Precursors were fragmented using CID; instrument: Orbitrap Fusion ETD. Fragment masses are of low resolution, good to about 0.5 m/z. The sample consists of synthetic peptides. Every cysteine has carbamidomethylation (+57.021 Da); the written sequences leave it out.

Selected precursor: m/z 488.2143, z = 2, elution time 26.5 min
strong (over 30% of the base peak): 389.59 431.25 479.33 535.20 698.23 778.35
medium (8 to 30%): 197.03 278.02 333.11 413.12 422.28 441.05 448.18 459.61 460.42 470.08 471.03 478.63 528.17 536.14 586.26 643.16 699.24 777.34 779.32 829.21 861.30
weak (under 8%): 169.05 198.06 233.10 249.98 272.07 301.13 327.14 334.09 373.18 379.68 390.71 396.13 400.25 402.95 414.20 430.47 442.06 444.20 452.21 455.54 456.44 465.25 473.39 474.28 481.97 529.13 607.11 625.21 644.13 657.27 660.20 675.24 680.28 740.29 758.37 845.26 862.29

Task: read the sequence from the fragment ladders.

In neutral form, the 2+ precursor at m/z 488.2143 has a mass of 974.414 Da.

y ladder from the C-terminus, baseline water + proton = 19.018:
y2 333.11: +314.09 = a gap that could be K/Q + W
y3 448.18: +115.07 = D
y4 535.20: +87.02 = S
y5 698.23: +163.03 = Y
y6 861.30: +163.07 = Y
What remains between the final y ion and the whole peptide (MH+)? 114.12 = a gap consistent with N, or G + G

b ladder (N-terminus first), start = proton (1.007):
b? 278.02: +277.01 = a gap that could be N + Y
b? 441.05: +163.03 = Y
b? 528.17: +87.12 = S
b? 643.16: +114.99 = D
b? 829.21: +186.05 = W
The whole peptide (MH+ - H2O) lies 128.20 above the last b ion, matching K/Q

Partial sequence: [114.12 Da]YYSDW(K/Q).

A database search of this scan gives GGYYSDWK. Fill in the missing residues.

The gap of 114.12 is GG, calculated 114.043.
Total: 974.413 Da calculated, 974.414 Da from the precursor.

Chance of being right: 99%
Assigned peaks: y(5)+ 698.23; y(6)++ 431.25; precursor-H2O++ 479.33; y(4)+ 535.20; y(2)+ 333.11; b(3)+ 278.02; y(5)+ iso1 699.24; a(4)+ 413.12; b(4)+ 441.05; y(3)+ 448.18; b(6)+ 643.16; y(4)+ iso1 536.14; y(6)+ 861.30; y(7)++ 459.61; y(6)-H2O++ 422.28; b(5)+ 528.17; b(7)+ 829.21; b(6)-H2O+ 625.21; b(6)+ iso1 644.13; b(4)+ iso1 442.06; b(5)+ iso1 529.13; y(6)+ iso1 862.29; y(5)-H2O+ 680.28; a(3)+ 249.98